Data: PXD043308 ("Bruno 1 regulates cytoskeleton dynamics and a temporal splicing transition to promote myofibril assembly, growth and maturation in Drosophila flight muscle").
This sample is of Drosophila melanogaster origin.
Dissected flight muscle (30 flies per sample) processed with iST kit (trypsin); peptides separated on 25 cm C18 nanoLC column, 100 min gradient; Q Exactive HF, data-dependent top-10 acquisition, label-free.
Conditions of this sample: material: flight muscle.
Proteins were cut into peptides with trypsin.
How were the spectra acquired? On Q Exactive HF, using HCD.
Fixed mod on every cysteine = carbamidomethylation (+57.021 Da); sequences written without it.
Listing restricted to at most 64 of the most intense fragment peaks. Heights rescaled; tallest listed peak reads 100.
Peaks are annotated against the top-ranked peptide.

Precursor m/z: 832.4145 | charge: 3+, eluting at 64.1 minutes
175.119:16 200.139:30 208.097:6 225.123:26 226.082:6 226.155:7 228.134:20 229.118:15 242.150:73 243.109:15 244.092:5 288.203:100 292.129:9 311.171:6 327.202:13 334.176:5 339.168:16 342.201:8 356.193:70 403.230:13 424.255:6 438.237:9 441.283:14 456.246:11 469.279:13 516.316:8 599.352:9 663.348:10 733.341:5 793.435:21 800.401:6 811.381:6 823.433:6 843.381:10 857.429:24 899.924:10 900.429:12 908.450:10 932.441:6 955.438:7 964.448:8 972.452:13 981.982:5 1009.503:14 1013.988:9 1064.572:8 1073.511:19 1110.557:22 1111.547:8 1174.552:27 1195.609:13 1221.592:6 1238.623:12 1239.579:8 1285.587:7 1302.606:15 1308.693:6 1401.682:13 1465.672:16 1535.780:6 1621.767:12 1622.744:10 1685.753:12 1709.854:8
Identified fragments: 175.119 [y1 +R] | 288.203 [y2 +L] | 403.230 [y3 +D] | 516.316 [y4 +I] | 663.348 [y5 +M(ox)] | 800.401 [y6 +H] | 857.429 [y7 +G] | 972.452 [y8 +D] | 1073.511 [y9 +T] | 1174.552 [y10 +T] | 1302.606 [y11 +Q] | 1465.672 [y12 +Y] | 733.341 [y12(2+)] | 1685.753 [y14 +GY] | 843.381 [y14(2+)] | 899.924 [y15(2+) +L] | 964.448 [y16(2+) +E] | 1013.988 [y17(2+) +V] | 242.150 [b2 +IQ] | 356.193 [b3 +N] | 469.279 [b4 +I] | 599.352 [y5-CH4SO] | 793.435 [y7-CH4SO] | 955.438 [y8-NH3] | 1009.503 [y9-CH4SO] | 1110.557 [y10-CH4SO] | 1285.587 [y11-NH3] | 1401.682 [y12-CH4SO] | 811.381 [y14-CH4SO(2+)] | 932.441 [y16-CH4SO(2+)] | 981.982 [y17-CH4SO(2+)] | 225.123 [b2-NH3] | 339.168 [b3-NH3] | 1621.767 [b14-NH3] | 441.283 [a4] | 200.139 [int. NI-CO] | 228.134 [int. NI] | 229.118 [int. VE] | 243.109 [int. QN] | 292.129 [int. YQ] | 327.202 [int. NIV] | 334.176 [int. LGY] | 342.201 [int. IVE] | 456.246 [int. NIVE] | 900.429 [y15(2+) iso1]
Plausible peptides:
#1 IQNIVELGYYQTTDGHM(ox)IDLR	high
Modified residues: oxidation on M17; Error: +2.2 ppm; Explained intensity: 84%; Backbone bonds with an ion: 18 of 20; Organism: Drosophila melanogaster; Precursor neutral mass: 2494.222 Da; Order not fixed by the main ion series: I1-Q2, G8-Y9